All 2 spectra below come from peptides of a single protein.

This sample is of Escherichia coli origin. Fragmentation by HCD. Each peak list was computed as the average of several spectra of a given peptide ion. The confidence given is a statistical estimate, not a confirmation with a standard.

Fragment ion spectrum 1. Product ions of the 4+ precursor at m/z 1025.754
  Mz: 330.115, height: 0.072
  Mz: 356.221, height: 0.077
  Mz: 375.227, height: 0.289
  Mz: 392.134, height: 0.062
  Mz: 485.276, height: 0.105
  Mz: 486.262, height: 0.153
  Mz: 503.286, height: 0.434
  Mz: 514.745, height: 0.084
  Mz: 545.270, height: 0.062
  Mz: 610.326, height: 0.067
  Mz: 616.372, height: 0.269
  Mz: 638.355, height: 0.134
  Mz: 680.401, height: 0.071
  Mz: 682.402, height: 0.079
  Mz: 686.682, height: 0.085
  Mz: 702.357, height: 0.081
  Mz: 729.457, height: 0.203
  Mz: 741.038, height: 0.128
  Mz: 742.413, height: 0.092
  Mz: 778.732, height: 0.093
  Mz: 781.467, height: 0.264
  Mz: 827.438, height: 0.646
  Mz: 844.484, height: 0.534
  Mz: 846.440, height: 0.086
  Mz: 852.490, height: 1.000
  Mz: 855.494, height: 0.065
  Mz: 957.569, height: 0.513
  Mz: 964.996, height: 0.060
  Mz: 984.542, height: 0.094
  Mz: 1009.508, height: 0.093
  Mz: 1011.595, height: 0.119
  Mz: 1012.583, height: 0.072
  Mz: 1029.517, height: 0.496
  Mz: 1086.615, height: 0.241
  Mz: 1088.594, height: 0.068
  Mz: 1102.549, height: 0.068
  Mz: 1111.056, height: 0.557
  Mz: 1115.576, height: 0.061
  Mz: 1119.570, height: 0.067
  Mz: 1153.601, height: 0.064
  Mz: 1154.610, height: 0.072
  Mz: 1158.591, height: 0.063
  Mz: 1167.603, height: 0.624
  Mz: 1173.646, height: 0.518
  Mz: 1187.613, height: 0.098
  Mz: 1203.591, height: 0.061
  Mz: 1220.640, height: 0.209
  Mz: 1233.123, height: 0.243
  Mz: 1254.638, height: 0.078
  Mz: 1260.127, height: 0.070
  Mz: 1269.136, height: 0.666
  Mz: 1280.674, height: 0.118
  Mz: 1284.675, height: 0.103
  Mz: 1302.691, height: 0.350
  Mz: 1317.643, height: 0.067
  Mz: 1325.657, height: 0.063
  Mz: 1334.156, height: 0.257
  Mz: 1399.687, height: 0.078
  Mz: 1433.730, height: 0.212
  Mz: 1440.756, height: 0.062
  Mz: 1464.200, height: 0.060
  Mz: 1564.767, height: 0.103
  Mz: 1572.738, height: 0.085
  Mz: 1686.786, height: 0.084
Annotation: {"375.23": "y3", "503.29": "y4", "616.37": "y5", "729.46": "y6", "844.48": "y7", "957.57": "y8", "1086.62": "y9", "1173.65": "y10", "1302.69": "y11", "1433.73": "y12", "1564.77": "y13", "742.41": "b7", "855.49": "b8", "984.54": "b9", "1115.58": "b10", "1317.64": "b12", "965.00": "b17^2", "1029.52": "b18^2", "686.68": "b18^3", "1111.06": "b19^2", "741.04": "b19^3", "1167.60": "b20^2", "778.73": "b20^3", "1233.12": "b21^2", "1334.16": "b23^2", "1399.69": "b24^2", "1464.20": "b25^2", "485.28": "y4-H2O", "486.26": "y4-NH3", "1284.68": "y11-H2O", "1102.55": "b19-NH3^2", "1158.59": "b20-H2O^2", "1260.13": "b22-NH3^2", "392.13": "int. MME"}
Suggested sequence: LADKQSVLEMSDVNERLEYLMAMMESEIDLLQVEK
Confidence: almost certain, 99%
Could also be: nothing close

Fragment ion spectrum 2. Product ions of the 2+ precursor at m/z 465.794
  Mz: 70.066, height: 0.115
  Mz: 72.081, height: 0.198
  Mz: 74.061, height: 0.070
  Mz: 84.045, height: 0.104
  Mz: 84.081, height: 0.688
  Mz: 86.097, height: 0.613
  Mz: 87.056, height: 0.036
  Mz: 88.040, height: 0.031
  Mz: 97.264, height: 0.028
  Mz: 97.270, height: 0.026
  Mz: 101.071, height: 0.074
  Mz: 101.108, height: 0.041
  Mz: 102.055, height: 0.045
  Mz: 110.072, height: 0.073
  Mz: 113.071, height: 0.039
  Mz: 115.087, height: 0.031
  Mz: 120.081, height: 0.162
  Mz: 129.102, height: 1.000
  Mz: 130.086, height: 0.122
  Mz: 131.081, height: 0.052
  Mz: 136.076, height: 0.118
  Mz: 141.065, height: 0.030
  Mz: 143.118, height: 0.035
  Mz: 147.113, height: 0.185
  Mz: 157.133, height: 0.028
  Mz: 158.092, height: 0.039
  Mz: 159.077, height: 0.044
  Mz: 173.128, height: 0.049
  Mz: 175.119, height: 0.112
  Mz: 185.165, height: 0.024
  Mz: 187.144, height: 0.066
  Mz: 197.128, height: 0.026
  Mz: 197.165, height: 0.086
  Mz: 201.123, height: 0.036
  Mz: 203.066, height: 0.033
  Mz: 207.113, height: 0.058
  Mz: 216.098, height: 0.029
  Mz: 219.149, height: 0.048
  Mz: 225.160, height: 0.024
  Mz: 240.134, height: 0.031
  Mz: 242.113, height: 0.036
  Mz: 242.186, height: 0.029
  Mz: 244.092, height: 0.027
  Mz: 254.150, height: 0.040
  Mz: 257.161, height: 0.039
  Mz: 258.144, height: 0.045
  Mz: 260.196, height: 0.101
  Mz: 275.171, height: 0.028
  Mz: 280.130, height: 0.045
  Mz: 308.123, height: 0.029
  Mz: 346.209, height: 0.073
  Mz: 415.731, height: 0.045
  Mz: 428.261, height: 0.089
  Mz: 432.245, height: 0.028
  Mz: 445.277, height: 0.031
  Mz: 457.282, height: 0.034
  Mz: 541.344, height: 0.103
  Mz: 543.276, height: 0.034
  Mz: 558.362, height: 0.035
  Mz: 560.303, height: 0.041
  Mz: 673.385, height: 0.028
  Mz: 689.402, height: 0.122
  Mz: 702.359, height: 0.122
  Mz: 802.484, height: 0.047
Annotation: {"147.11": "y1", "275.17": "y2", "346.21": "y3", "445.28": "y4", "558.36": "y5", "689.40": "y6", "802.48": "y7", "242.19": "b2", "129.10": "y1-H2O", "130.09": "y1-NH3", "257.16": "y2-H2O", "258.14": "y2-NH3", "225.16": "b2-NH3", "101.11": "a1", "457.28": "p-NH3^2", "72.08": "V immonium", "84.05": "Q-NH3 immonium", "84.08": "K-NH3 immonium", "86.10": "L/I immonium", "101.07": "Q immonium"}
Suggested sequence: KIMLVAQK
Confidence: almost certain, 99%
Could also be: nothing close

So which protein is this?
Lon protease (lon, P0A9M0).

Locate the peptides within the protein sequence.
KIMLVAQK (49-56), LADKQSVLEMSDVNERLEYLMAMMESEIDLLQVEK (177-211).

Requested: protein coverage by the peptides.
That is 43 of 784 residues, so 5%.